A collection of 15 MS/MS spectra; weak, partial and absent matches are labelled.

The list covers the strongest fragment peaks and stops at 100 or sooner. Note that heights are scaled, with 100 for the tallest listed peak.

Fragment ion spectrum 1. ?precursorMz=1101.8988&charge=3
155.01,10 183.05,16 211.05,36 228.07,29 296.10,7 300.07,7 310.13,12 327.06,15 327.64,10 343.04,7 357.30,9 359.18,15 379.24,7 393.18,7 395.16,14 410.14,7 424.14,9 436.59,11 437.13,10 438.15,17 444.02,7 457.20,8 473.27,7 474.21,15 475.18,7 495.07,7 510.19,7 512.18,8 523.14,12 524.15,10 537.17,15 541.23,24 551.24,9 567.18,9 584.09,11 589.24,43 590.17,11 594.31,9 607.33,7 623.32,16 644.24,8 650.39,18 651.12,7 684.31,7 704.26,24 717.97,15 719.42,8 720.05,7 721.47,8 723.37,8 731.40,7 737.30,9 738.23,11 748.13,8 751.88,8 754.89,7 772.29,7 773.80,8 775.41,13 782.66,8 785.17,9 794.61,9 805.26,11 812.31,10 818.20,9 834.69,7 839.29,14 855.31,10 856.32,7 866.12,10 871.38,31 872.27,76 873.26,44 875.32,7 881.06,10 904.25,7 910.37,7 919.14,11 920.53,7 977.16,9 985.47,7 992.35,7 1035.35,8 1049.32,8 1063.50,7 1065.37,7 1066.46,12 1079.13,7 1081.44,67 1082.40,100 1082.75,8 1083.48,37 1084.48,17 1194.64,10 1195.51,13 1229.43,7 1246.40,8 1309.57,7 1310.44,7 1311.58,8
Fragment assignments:
359.18 y3
474.21 y4
589.24 y5
704.26 y6
775.41 y7
872.27 y8
985.47 y9
1082.40 y10
1195.51 y11
228.07 b2
438.15 b4
551.24 b5
650.39 b6
737.30 b7
457.20 y4-NH3
855.31 y8-NH3
211.05 b2-NH3
719.42 b7-H2O
590.17 y5 13C
856.32 y8-NH3 13C
873.26 y8 13C
Peptide: LNIPIVSLLDTNC[Carbamidomethyl]DPTQVDIPIPAN[Deamidated]DDAIR [0.98]
Mass error: +1.3 ppm
Matched intensity: 38%
From protein: Small ribosomal subunit protein uS2 (rpsB, Q116Q2)
Species: Trichodesmium erythraeum
Order not fixed by the main ion series: L1-N2, I3-P4, L8-D19, A28-R30

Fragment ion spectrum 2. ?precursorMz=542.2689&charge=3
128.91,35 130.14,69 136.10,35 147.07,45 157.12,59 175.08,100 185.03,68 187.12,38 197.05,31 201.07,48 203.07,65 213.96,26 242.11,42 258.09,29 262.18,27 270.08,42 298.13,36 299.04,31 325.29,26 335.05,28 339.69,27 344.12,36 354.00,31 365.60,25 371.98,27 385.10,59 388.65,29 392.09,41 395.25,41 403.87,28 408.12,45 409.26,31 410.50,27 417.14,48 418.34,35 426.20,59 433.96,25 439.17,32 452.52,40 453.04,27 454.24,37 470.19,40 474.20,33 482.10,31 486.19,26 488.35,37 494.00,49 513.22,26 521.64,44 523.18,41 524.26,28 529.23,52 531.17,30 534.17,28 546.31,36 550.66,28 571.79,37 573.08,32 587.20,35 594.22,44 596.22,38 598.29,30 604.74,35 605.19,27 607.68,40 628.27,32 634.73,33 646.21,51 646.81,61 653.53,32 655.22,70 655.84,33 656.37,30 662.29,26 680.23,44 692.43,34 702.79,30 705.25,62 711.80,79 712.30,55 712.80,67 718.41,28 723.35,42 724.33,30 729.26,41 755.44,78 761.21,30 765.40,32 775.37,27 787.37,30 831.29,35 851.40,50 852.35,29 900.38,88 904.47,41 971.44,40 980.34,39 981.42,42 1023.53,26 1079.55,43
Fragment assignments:
147.07 y1
408.12 y4
523.18 y5
262.18 y5²⁺
594.22 y6
723.35 y7
851.40 y8
426.20 y8²⁺
980.34 y9
1079.55 y10
604.74 y11²⁺
403.87 y11³⁺
655.22 y12²⁺
711.80 y13²⁺
203.07 b2
417.14 b4
546.31 b5
531.17 y10-H2O²⁺
175.08 a2
852.35 y8 13C
Peptide: TTLTEVEKEAN[Deamidated]SSSK [0.95]
Mass error: +0.6 ppm
Matched intensity: 24%
From protein: Ycf66-like protein (Tery_3901, Q10XT8)
Species: Trichodesmium erythraeum
Order not fixed by the main ion series: none

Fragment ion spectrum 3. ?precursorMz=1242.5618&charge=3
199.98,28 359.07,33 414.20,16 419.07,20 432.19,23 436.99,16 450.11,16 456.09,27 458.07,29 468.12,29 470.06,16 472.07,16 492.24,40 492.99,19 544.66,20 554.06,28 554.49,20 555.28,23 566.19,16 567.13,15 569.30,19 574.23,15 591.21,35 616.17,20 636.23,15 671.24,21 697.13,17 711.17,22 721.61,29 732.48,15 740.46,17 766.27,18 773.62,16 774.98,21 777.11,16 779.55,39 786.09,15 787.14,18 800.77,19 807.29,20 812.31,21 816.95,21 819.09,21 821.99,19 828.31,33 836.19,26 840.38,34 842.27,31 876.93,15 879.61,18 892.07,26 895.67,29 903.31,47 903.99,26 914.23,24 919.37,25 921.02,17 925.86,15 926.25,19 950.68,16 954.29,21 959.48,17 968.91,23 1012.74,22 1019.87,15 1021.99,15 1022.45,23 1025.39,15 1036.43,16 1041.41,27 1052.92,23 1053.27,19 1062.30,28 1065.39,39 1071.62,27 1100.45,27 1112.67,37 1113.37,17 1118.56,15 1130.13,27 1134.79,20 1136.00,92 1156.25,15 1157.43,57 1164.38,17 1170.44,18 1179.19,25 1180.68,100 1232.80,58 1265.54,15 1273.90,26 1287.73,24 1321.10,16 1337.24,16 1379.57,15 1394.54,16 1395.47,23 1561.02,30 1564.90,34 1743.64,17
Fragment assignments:
492.24 y4
591.21 y5
807.29 y7
1036.43 y9
1164.38 y10
1265.54 y11
1394.54 y12
840.38 b8
1170.44 b11
1395.47 b26²⁺
574.23 y5-NH3
1025.39 b10-NH3
Peptide: SPEIQADVDSQTSSEVSVDENLETQTQTDVESEK with an M+1 precursor [0.90]
Matched intensity: 11%
From protein: Tetratricopeptide TPR_2 (Tery_3314, Q10ZA6)
Species: Trichodesmium erythraeum
Order not fixed by the main ion series: S1-V8, D9-Q11, T12-L22, T28-D29, E31-K34

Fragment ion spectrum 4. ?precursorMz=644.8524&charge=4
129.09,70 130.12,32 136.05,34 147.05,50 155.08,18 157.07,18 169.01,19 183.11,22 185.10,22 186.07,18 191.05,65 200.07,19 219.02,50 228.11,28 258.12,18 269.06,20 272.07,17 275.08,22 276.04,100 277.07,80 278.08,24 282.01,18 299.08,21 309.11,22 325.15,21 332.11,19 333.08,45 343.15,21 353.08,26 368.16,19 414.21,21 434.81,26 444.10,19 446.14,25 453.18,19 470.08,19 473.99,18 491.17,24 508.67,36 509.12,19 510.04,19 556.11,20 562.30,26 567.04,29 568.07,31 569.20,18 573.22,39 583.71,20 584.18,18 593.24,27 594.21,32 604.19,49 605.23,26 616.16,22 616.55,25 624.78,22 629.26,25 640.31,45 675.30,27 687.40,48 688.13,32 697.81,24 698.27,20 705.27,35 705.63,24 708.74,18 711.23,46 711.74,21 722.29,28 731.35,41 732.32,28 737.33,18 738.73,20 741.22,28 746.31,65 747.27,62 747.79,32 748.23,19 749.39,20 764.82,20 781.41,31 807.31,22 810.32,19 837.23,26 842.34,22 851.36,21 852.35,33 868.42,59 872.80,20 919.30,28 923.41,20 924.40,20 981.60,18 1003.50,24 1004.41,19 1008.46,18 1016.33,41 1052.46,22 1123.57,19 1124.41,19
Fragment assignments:
147.05 y1
275.08 y2
868.42 y7
981.60 y8
1052.46 y9
1123.57 y10
697.81 y13²⁺
747.79 y14²⁺
568.07 y16³⁺
687.40 y20³⁺
711.23 y21³⁺
219.02 b2
333.08 b3
446.14 b4
129.09 y1-H2O
258.12 y2-NH3
191.05 a2
731.35 b7 or y6
851.36 y16²⁺ or y7-NH3
923.41 b19²⁺ or y18²⁺
Peptide: M[Oxidation]ANLATIGSHAVN[Deamidated]GVAALHTELLKK [0.95]
Mass error: +0.5 ppm
Matched intensity: 25%
From protein: Alpha-1,4 glucan phosphorylase (Tery_3694, Q10YB9)
Species: Trichodesmium erythraeum
Order not fixed by the main ion series: M1-A2, T6-S9, H10-A11, N13-V15, H19-L23

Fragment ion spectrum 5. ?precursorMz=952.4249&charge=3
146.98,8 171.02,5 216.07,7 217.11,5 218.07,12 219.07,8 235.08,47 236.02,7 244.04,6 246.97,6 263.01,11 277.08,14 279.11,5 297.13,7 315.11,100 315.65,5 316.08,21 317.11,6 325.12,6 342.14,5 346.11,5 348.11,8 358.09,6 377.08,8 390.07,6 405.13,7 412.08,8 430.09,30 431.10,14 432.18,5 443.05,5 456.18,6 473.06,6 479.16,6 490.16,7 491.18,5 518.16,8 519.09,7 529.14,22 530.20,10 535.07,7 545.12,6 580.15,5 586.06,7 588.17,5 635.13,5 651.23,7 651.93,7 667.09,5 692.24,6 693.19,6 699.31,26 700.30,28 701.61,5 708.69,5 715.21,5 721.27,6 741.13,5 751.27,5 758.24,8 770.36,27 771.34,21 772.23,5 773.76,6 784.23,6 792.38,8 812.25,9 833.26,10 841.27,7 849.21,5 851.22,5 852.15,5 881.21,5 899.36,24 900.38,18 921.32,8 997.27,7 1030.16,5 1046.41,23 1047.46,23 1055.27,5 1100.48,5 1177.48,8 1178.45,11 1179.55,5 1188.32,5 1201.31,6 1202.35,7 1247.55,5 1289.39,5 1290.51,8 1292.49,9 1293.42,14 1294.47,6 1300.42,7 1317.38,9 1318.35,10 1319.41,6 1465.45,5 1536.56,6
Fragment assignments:
146.98 y1
218.07 y2
315.11 y3
430.09 y4
529.14 y5
699.31 y7
770.36 y8
899.36 y9
1046.41 y10
1177.48 y11
1292.49 y12
263.01 b2
377.08 b3
535.07 b5
1317.38 b12
412.08 y4-H2O
849.21 b8-H2O
235.08 a2
530.20 y5 13C
Peptide: DFNTGFNAANNEFVDMFEAGIVDPAK + a sodium ion in place of a proton (+21.982 Da) (site open) [0.90]
From protein: Chaperonin GroEL 2 (groEL2, Q10WQ4)
Species: Trichodesmium erythraeum

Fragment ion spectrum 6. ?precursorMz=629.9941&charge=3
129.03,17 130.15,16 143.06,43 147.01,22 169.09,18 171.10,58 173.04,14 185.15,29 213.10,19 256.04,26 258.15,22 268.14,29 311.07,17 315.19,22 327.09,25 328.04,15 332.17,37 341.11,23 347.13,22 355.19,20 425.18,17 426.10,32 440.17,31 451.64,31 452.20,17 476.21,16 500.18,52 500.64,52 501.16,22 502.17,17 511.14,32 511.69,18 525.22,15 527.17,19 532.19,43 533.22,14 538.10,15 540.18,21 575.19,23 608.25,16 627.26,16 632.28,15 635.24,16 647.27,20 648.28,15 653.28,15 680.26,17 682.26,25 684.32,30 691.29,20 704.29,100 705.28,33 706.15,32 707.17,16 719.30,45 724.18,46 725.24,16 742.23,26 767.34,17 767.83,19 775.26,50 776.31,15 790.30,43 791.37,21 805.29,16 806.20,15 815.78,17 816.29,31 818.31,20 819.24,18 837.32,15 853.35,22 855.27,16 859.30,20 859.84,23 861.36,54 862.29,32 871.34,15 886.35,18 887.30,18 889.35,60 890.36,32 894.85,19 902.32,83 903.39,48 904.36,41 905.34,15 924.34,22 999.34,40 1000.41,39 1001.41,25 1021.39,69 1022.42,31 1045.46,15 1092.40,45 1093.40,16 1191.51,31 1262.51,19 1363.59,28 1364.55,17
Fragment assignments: -
Peptide: not identified

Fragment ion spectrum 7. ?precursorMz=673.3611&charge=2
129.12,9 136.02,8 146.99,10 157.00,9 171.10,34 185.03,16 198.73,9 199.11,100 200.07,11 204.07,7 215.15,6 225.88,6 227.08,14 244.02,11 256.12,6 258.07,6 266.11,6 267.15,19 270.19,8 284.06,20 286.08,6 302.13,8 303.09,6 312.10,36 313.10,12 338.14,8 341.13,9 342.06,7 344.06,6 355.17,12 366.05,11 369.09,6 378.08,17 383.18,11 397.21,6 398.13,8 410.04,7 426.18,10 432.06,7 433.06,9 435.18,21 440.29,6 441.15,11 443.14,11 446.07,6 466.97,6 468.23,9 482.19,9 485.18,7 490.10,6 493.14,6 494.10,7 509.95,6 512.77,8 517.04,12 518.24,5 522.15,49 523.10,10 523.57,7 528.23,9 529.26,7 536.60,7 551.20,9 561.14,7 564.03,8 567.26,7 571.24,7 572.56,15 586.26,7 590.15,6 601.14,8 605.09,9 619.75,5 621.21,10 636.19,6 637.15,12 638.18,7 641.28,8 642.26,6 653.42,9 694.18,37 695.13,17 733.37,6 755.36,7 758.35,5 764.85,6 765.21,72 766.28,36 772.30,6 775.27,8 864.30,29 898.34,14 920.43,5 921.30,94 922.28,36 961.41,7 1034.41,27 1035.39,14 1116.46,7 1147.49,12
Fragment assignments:
146.99 y1
204.07 y2
378.08 y3
435.18 y4
522.15 y5
637.15 y6
694.18 y7
765.21 y8
383.18 y8²⁺
864.30 y9
921.30 y10
1034.41 y11
1147.49 y12
199.11 b2
312.10 b3
482.19 b5
171.10 a2
284.06 a3
397.21 a4
523.10 y5 13C
695.13 y7 13C
766.28 y8 13C
922.28 y10 13C
1035.39 y11 13C
Peptide: VVLIGVAGDSGC[Propionamide]GK [0.90]
Mass error: +0.4 ppm
Matched intensity: 54%
From protein: phosphoribulokinase (Tery_3654, Q10YF7)
Species: Trichodesmium erythraeum
Order not fixed by the main ion series: none

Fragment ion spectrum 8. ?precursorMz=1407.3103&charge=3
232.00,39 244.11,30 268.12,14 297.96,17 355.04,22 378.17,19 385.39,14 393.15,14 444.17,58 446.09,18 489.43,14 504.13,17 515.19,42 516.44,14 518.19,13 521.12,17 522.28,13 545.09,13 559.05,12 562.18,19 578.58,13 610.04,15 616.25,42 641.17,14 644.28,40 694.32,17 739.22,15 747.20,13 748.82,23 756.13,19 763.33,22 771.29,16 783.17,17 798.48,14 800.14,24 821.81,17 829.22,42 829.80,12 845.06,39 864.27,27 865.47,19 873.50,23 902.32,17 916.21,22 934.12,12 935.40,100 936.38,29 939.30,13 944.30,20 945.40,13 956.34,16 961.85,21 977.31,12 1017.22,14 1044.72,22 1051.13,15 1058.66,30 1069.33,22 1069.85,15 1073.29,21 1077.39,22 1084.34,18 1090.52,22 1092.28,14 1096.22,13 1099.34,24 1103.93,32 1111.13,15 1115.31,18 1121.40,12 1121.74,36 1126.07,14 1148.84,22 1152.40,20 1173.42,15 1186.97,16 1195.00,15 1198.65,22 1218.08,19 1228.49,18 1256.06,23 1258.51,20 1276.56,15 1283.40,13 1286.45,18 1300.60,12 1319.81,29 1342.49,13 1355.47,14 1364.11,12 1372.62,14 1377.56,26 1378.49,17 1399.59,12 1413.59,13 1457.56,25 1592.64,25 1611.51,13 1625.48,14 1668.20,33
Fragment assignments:
232.00 y2
444.17 y4
515.19 y5
616.25 y6
763.33 y7
864.27 y8
935.40 y9
1377.56 y13
829.22 b7
944.30 b8
1173.42 b11
1286.45 b12
644.28 b12²⁺
1399.59 b13
821.81 b15²⁺
1364.11 b26²⁺
1099.34 b10-NH3
1256.06 b24-H2O²⁺
1258.51 a12
936.38 y9 13C
945.40 b8 13C
1378.49 y13 13C
Peptide: LDSREDLN[Deamidated]GDGIINEGEQDIDGDGVVDVDEVATFTAPDGR with an M+1 precursor [0.90]
Matched intensity: 32%
From protein: Cna B-type (Tery_3498, Q10YT6)
Species: Trichodesmium erythraeum
Order not fixed by the main ion series: L1-L7, G9-G11, N14-E15, G16-V26, V28-V31, P37-D38, G39-R40

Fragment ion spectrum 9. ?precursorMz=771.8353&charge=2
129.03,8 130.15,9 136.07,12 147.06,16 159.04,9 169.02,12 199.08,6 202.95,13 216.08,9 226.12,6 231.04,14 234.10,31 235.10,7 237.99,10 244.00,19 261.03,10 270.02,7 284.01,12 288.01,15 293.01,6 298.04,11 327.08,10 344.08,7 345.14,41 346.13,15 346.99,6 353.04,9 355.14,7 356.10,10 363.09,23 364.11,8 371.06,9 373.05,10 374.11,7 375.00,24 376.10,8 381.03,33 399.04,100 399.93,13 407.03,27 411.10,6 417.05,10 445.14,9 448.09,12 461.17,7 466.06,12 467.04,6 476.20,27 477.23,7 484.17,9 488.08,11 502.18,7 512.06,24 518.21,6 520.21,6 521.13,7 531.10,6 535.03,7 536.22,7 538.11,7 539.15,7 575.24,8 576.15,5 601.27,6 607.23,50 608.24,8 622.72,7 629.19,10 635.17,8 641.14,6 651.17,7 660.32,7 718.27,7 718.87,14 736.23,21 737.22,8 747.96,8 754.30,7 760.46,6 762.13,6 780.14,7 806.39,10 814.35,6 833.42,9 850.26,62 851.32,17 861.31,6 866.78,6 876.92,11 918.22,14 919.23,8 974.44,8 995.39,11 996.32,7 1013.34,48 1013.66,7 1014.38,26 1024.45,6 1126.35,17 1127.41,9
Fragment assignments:
147.06 y1
234.10 y2
363.09 y3
476.20 y4
607.23 y5
736.23 y6
850.26 y7
1013.34 y8
1126.35 y9
417.05 b4
129.03 y1-H2O
216.08 y2-H2O
345.14 y3-H2O
718.27 y6-H2O
995.39 y8-H2O
169.02 b2-H2O
284.01 b3-H2O
399.04 b4-H2O
512.06 b5-H2O
918.22 b8-H2O
159.04 a2
502.18 a5
136.07 imm. Y
477.23 y4 13C
608.24 y5 13C
737.22 y6 13C
851.32 y7 13C
1127.41 y9 13C
Peptide: EGN[Deamidated]DLYNEMIESK [0.95]
Mass error: +0.3 ppm
Matched intensity: 48%
From protein: ATP synthase subunit beta (atpD, Q10Z38)
Species: Trichodesmium erythraeum
Order not fixed by the main ion series: E1-D4

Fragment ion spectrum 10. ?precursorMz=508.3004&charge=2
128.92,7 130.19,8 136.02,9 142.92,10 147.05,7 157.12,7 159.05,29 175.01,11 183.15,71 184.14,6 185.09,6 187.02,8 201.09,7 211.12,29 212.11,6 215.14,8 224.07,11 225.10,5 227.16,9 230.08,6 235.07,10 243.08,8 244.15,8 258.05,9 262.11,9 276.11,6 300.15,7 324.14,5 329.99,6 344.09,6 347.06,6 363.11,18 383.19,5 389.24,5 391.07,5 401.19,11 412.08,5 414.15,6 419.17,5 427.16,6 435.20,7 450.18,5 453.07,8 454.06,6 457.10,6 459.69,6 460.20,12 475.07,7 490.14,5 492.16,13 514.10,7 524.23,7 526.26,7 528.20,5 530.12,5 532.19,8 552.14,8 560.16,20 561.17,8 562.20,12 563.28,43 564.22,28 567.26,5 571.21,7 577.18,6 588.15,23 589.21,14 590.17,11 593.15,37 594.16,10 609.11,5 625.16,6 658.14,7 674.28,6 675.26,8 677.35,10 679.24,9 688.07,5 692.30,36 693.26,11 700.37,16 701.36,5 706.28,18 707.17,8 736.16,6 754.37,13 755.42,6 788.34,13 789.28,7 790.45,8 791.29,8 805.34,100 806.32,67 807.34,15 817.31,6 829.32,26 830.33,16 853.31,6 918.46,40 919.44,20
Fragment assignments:
147.05 y1
244.15 y2
563.28 y4
692.30 y5
805.34 y6
918.46 y7
211.12 b2
324.14 b3
383.19 y3-NH3
674.28 y5-H2O
675.26 y5-NH3
788.34 y6-NH3
435.20 b4-H2O
754.37 b6-H2O
183.15 a2
136.02 imm. Y
693.26 y5 13C
789.28 y6-NH3 13C
806.32 y6 13C
919.44 y7 13C
Peptide: PLLEYRPK [0.99]
Mass error: +0.0 ppm
Matched intensity: 40%
From protein: Phycobilisome linker polypeptide (Tery_3909, Q10XT2)
Species: Trichodesmium erythraeum
Order not fixed by the main ion series: Y5-R6

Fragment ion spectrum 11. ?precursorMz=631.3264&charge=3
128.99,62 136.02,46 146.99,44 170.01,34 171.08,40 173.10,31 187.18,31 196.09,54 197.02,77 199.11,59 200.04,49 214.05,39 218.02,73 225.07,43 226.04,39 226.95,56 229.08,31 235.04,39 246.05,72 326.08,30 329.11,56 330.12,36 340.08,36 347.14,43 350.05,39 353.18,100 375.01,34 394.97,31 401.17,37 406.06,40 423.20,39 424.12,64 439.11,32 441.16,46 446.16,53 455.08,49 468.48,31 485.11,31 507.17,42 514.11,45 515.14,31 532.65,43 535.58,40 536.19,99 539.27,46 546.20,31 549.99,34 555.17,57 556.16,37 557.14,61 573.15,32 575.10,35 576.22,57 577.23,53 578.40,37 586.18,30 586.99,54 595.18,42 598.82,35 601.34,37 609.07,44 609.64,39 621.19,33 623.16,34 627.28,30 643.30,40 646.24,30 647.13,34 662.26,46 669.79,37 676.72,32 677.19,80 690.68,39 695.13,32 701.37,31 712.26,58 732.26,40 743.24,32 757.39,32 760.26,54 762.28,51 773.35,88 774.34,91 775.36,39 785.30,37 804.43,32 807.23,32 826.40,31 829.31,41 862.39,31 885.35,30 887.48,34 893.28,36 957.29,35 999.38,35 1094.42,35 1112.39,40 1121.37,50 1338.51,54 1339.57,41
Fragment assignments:
146.99 y1
218.02 y2
347.14 y3
446.16 y4
575.10 y5
862.39 y8
999.38 y9
1112.39 y10
621.19 y11²⁺
1338.51 y12
669.79 y12²⁺
441.16 b4
326.08 b6²⁺
893.28 b8
609.64 b11²⁺
773.35 b14²⁺
214.05 a2
1339.57 y12 13C
Peptide: QLQAIPELDSTVEVEAK with a sodium ion in place of a proton (+21.982 Da); the site is not settled [0.90]
From protein: Rho termination factor-like (Tery_0149, Q11A30)
Species: Trichodesmium erythraeum

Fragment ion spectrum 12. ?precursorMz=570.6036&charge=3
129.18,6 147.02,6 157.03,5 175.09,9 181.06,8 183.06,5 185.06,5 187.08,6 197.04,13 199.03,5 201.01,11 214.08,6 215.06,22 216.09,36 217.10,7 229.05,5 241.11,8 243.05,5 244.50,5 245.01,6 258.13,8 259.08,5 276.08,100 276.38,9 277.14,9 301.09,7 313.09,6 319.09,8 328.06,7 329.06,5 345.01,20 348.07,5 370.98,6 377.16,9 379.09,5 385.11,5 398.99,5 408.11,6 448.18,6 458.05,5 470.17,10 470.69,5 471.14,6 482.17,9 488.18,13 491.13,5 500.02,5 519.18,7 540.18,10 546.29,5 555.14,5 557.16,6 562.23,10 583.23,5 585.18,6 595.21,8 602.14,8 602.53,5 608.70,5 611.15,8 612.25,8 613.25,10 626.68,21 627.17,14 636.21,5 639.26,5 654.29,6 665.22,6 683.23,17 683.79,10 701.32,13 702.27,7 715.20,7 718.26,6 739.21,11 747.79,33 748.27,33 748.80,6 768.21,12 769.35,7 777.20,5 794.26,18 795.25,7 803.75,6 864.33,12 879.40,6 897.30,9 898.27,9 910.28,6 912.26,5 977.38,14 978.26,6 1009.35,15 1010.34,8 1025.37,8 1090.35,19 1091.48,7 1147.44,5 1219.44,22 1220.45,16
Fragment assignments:
175.09 y1
276.08 y2
488.18 y4
602.14 y5
701.32 y6
626.68 y11²⁺
683.79 y12²⁺
747.79 y13²⁺
216.09 b2
345.01 b3
1009.35 b9
768.21 b14²⁺
157.03 y1-H2O
258.13 y2-H2O
470.17 y4-H2O
585.18 y5-NH3
199.03 b2-NH3
328.06 b3-NH3
702.27 y6 13C
1010.34 b9 13C
Peptide: SQEILAETDVNPDTR, carrying a sodium ion in place of a proton (+21.982 Da) at an undetermined site [0.90]
From protein: Small ribosomal subunit protein uS13 (rpsM, Q110C9)
Species: Trichodesmium erythraeum

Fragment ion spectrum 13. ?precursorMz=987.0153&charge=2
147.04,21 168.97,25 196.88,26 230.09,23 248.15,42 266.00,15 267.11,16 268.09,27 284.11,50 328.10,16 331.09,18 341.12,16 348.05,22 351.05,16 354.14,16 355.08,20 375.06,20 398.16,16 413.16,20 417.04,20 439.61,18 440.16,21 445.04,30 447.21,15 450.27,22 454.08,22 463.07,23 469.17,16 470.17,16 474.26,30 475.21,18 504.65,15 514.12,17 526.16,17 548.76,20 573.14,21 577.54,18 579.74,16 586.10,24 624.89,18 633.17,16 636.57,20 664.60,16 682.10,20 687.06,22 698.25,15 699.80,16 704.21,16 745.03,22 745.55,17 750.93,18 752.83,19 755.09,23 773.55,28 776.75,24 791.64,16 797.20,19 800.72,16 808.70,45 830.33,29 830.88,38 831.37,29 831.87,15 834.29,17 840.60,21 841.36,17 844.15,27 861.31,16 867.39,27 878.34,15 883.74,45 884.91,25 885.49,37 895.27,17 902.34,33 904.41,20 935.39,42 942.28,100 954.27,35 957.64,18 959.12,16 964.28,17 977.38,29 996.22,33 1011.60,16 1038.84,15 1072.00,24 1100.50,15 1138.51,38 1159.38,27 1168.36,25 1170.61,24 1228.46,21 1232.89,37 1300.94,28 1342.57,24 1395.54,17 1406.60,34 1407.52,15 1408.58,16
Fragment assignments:
147.04 y1
248.15 y2
474.26 y4
773.55 y7
830.33 y8
977.38 y9
1406.60 y13
902.34 y17²⁺
268.09 b3
454.08 b5
867.39 b9
996.22 b10
230.09 y2-H2O
1407.52 y13 13C
Peptide: GIPVSLN[Deamidated]GQEM[Oxidation]GGIELITK [0.95]
Mass error: -1.3 ppm
Matched intensity: 17%
From protein: Argininosuccinate synthase (argG, Q117P0)
Species: Trichodesmium erythraeum
Order not fixed by the main ion series: G1-I2, V4-S5, N7-Q9, G13-E15

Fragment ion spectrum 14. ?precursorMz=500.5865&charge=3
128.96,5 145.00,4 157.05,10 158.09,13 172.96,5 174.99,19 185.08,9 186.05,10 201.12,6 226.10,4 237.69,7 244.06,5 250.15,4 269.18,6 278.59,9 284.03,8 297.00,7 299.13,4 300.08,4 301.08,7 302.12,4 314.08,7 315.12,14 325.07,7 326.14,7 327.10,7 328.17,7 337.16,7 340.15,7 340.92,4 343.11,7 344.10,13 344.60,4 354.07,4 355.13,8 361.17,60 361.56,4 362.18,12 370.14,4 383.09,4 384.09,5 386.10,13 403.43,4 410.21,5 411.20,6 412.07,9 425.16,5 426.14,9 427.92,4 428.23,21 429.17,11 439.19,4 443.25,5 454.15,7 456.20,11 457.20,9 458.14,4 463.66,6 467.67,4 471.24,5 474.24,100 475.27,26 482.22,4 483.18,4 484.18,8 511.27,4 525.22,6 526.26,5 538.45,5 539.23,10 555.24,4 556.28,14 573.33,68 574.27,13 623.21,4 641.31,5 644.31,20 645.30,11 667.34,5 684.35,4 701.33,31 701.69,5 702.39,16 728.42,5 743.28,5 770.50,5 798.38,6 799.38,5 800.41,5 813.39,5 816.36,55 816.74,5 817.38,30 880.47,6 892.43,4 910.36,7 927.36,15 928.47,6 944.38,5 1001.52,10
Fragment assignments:
174.99 y1
361.17 y3
474.24 y4
573.33 y5
644.31 y6
701.33 y7
816.36 y8
944.38 y9
1001.52 y10
185.08 b2
314.08 b3
428.23 b4
927.36 b10
158.09 y1-NH3
344.10 y3-NH3
456.20 y4-H2O
555.24 y5-H2O
410.21 b4-H2O
482.22 b5-NH3
539.23 b6-NH3
157.05 a2 or y1-H2O
556.28 b6 or y5-NH3
475.27 y4 13C
574.27 y5 13C
928.47 b10 13C
Peptide: IAENAGQN[Deamidated]GAVIGER [0.90]
Mass error: +0.1 ppm
Matched intensity: 53%
From protein: Chaperonin GroEL 2 (groEL2, Q10WQ4)
Species: Trichodesmium erythraeum
Order not fixed by the main ion series: I1-A2, G13-E14

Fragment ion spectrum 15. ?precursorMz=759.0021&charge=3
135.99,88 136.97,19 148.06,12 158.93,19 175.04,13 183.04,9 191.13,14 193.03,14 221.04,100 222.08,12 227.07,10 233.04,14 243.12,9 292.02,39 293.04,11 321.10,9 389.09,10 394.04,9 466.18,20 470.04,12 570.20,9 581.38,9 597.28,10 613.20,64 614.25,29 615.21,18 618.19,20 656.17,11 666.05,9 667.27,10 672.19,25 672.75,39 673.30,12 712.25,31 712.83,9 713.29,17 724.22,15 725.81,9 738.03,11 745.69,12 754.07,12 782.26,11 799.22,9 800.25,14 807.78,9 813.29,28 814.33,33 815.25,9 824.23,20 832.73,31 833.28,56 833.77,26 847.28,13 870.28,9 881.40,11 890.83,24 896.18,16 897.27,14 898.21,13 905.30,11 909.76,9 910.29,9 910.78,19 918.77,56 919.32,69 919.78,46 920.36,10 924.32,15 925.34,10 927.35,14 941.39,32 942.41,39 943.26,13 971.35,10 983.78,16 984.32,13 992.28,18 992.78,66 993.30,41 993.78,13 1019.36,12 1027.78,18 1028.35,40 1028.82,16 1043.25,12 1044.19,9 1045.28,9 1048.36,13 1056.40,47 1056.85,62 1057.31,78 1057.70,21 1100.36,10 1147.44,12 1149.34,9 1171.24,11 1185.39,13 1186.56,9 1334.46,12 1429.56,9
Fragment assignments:
175.04 y1
466.18 y3
613.20 y4
712.25 y5
813.29 y6
941.39 y7
1056.40 y8
1185.39 y9
725.81 y11²⁺
833.28 y13²⁺
890.83 y14²⁺
919.32 y15²⁺
992.78 y16²⁺
1028.35 y17²⁺
1056.85 y18²⁺
221.04 b2
292.02 b3
1334.46 b12
905.30 b16²⁺
321.10 y2-NH3
924.32 y7-NH3
193.03 a2
782.26 y12²⁺ or b14²⁺
135.99 imm. Y
614.25 y4 13C
925.34 y7-NH3 13C
1186.56 y9 13C
Peptide: YGAFGDTIQDEDQTVFQYR and a sodium ion in place of a proton (+21.982 Da), position not fixed by the fragments [0.90]
From protein: Carbohydrate-selective porin OprB (Tery_1234, Q116J0)
Species: Trichodesmium erythraeum

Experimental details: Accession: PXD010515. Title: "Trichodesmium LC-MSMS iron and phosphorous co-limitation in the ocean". Taxonomy: Trichodesmium erythraeum IMS101. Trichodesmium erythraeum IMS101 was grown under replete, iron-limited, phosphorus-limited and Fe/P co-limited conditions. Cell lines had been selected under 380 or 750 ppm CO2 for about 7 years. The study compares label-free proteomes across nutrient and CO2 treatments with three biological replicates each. The sample: strain: IMS101. Enzyme used for proteolysis: trypsin. Tandem mass spectra were obtained on Orbitrap Fusion. MS2 resolution: low (0.5 m/z tolerance).